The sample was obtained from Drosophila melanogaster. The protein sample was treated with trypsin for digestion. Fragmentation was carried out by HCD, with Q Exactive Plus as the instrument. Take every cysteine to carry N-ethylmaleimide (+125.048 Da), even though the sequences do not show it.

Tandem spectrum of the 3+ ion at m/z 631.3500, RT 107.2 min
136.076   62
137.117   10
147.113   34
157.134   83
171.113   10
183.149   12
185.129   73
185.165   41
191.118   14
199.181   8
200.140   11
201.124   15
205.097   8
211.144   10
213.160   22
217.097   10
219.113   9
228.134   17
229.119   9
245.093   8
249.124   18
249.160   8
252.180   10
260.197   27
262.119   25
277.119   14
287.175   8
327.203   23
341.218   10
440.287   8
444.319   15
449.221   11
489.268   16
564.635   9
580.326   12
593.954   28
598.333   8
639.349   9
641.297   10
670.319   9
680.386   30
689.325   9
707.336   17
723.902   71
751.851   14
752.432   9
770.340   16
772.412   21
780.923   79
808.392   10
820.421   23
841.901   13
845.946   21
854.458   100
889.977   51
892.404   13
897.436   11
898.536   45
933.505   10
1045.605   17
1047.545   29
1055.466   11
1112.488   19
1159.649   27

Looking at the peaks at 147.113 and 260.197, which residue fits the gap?
The step is 113.084; leucine or isoleucine (L/I) has residue mass 113.084 and matches it.

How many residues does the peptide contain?
Residues: 17.

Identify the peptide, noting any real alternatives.
LAFNSTVNFPNKDAILK, very strong

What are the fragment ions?
y1 147.113
a2 157.134
b2 185.129
int. AF-CO 191.118
int. TV 201.124
int. AF 219.113
y2 260.197
int. FN 262.119
y4 444.319
y10^2 580.326
int. PNKDAI 639.349
y12^2 680.386
y13^2 723.902
y14-NH3^2 772.412
y14^2 780.923
y15-NH3^2 845.946
y15^2 854.458
y16^2 889.977
y8 898.536
y9 1045.605
y10 1159.649

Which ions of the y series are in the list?
y1, y2, y4, y8, y9, y10, y12, y13, y14, y15 and y16.

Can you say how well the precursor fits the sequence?
The deviation from the calculated m/z of 631.3474 is +4.1 ppm.